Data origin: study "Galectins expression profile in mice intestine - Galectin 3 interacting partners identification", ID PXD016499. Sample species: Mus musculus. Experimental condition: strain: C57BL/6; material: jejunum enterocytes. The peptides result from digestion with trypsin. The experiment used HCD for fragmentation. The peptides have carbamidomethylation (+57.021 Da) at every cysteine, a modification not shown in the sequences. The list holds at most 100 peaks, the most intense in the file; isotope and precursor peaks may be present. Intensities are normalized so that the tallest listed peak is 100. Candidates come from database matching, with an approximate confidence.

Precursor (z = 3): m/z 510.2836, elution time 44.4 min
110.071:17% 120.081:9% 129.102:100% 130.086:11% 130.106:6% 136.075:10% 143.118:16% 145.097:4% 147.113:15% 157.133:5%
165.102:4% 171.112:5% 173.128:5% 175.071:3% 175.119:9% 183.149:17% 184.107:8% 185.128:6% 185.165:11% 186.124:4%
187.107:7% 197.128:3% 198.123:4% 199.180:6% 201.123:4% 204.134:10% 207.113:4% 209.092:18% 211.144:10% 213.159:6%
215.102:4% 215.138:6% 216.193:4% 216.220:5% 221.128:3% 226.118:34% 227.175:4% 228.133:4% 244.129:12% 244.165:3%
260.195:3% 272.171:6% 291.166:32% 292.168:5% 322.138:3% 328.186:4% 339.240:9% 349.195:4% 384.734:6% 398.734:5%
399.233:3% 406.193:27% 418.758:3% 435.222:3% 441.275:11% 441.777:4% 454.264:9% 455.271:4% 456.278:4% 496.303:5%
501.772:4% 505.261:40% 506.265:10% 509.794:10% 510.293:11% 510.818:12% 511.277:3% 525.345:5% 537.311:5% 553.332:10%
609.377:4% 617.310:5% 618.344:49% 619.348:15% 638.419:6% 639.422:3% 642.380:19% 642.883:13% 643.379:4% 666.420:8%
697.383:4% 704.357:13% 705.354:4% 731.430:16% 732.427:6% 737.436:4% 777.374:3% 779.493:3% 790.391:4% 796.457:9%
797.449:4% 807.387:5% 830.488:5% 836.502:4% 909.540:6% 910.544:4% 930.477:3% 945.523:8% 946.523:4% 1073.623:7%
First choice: GLNLNKVGIQTDEK (85%)
Modified residues: none | Theoretical neutral mass: 1527.8257 Da | Intensity explained: 25% | Source protein: Glutathione reductase, mitochondrial (Gsr, P47791) | Position in protein: 319-332 | Organism: Mus musculus | Neutral mass: 1527.829 Da | Order taken from the database: G1-L2, N3-V7, Q10-E13
Identified fragments: 147.113 y1, 790.391 y7, 171.112 b2, 796.457 b8, 398.734 b8^2, 909.540 b9, 129.102 y1-18, 130.086 y1-17, 618.344 b12-18^2, 143.118 a2, 130.106 y1-18 13C, 399.233 b8^2 13C, 910.544 b9 13C
Further peaks fit a co-eluting peptide: DKPLKDVIIVDSGK, 3+, precursor 509.63. Ions: 204.134 y2, 244.129 b2, 291.166 y3, 406.193 y4, 454.264 b4, 505.261 y5, 697.383 b6, 731.430 y7, 830.488 y8, 945.523 y9